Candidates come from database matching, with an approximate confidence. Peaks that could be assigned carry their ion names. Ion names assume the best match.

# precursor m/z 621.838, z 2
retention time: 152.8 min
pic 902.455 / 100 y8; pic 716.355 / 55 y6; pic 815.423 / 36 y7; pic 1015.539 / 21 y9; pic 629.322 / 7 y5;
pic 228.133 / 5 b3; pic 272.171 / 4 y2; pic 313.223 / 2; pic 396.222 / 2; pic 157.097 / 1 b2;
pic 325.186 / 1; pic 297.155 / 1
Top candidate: VGALSVSVEEPR (0.99)
Formula: C53H91N15O19 | Calculated mass: 1241.6616 Da | Share of listed intensity explained: 97% | Organism: Physcomitrium patens | Order not fixed by the main ion series: V1-G2, V8-E10, P11-R12

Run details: The sample material stems from Physcomitrium patens. Proteins were cut into peptides with trypsin. Instrument of acquisition: LTQ Orbitrap Velos.